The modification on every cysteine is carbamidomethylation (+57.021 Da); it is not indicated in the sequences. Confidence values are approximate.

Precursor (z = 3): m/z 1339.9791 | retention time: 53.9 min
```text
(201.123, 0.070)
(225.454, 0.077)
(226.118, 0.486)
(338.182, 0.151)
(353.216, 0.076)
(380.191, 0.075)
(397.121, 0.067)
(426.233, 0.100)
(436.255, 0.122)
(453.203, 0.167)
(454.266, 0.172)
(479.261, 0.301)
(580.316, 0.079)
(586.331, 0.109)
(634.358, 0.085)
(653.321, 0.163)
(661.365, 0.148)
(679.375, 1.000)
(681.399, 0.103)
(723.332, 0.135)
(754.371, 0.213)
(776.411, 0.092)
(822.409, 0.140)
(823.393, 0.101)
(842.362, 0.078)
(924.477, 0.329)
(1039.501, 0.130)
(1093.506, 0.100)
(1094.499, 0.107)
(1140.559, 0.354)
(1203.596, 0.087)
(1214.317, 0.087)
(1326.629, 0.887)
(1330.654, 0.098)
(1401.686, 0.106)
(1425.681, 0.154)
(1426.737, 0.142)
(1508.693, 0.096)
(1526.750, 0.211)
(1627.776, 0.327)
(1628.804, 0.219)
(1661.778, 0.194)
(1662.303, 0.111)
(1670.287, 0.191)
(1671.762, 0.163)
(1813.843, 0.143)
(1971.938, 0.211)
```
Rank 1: VTPQPGVPPEEAGAAVAAESSTGTWTTVWTDGLTSLDRY
ID confidence: 99%
Modifications: none | Chemical formula: C177H269N45O62 | Calculated monoisotopic mass: 4016.9280 Da | Stretches of unproven order: V1-T2, P3-Q4, P5-G6, P8-E10, E11-A14, V16-T22, G23-T24, G32-L33, S35-L36, R38-Y39
Fragment assignments: 338.182 -> y2, 453.203 -> y3, 653.321 -> y5, 754.371 -> y6, 924.477 -> y8, 1039.501 -> y9, 1140.559 -> y10, 1326.629 -> y11, 1425.681 -> y12, 1526.750 -> y13, 1627.776 -> y14, 1813.843 -> y15, 1971.938 -> y17, 1508.693 -> y29^2, 1670.287 -> y32^2, 201.123 -> b2, 426.233 -> b4, 580.316 -> b6, 679.375 -> b7, 1330.654 -> b14, 1401.686 -> b15, 1661.778 -> y32-17^2, 661.365 -> b7-18, 226.118 -> int(PQ), 380.191 -> int(PQPG), 479.261 -> int(PQPGV)

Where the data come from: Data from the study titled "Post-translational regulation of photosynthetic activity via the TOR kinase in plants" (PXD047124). The biological material was derived from Nicotiana benthamiana. The sample: material: leaf; treatment: AZD-8055 (TOR inhibitor); dose: 10 µM. Peptides were produced with trypsin as the protease. For these measurements the instrument was Q Exactive and fragmentation was done by HCD.